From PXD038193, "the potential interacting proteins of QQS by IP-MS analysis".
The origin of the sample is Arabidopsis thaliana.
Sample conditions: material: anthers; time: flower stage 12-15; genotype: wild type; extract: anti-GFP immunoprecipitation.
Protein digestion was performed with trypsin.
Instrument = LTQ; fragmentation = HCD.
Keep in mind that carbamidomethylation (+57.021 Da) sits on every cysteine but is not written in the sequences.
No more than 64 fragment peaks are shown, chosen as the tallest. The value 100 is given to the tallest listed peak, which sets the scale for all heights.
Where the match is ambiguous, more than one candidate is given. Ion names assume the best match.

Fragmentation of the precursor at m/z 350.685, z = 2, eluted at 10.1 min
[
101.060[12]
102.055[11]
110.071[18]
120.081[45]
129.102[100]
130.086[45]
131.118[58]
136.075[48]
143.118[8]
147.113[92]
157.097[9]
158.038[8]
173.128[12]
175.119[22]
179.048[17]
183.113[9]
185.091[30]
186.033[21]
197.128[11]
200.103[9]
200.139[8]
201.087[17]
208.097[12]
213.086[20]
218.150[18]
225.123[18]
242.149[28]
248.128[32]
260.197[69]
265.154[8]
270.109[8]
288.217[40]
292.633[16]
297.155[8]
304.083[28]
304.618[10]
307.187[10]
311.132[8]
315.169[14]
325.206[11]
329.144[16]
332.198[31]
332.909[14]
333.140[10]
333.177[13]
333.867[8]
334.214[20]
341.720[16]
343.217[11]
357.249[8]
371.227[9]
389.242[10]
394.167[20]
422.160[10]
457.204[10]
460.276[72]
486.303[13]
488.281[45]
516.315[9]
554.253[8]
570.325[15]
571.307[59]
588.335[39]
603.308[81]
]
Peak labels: 129.10 y1-H2O, 147.11 y1, 603.31 y6, 130.09 y1-NH3, 488.28 y5, 185.09 a2, 213.09 b2, 218.15 y2, 315.17 y3-NH3, 270.11 b3, 200.14 y2-H2O, 554.25 b6
Proposed peptide: PDGVNAK, high, 99%
Modified residues: none | Elemental formula: C29H49N9O11 | Explained intensity: 31% | Measured neutral mass: 699.355 Da | Cleavage: one end was not made by the enzyme